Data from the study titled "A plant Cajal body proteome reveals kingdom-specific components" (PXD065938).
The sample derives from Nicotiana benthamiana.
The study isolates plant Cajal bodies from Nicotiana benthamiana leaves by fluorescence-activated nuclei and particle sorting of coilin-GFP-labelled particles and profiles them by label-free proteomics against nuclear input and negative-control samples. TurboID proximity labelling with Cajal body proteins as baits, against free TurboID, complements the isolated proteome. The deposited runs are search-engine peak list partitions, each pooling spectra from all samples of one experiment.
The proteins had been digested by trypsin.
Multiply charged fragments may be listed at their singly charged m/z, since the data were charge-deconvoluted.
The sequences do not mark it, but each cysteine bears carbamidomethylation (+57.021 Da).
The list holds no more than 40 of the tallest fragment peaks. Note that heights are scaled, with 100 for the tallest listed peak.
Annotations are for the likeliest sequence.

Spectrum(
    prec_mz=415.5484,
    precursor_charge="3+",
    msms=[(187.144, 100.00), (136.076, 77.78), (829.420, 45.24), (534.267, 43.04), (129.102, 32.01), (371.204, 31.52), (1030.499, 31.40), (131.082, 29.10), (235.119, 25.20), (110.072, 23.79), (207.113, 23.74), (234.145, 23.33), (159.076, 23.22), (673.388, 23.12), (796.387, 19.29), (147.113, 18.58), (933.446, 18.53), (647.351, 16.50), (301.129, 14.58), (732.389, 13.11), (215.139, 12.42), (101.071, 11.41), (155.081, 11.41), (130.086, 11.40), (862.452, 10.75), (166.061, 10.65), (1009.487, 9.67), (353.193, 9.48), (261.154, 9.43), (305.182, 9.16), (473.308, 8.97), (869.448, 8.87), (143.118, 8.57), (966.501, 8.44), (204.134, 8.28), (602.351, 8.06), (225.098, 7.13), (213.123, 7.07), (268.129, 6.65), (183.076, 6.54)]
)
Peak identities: 110.072 [H immonium] | 129.102 [y1-18] | 130.086 [y1-17] | 147.113 [y1] | 187.144 [a2] | 204.134 [y2] | 215.139 [b2] | 305.182 [y3] | 732.389 [y8-64] | 796.387 [y8] | 869.448 [y9-64] | 933.446 [y9] | 966.501 [y10-64] | 1030.499 [y10]
Potential peptides:
- TLPHAM(ox)SSVTGK [99%]
Molecular formula: C52H89N15O18S | Mass error: +0.2 ppm | Bonds covered: 6 of 11 | Observed mass: 1243.623 Da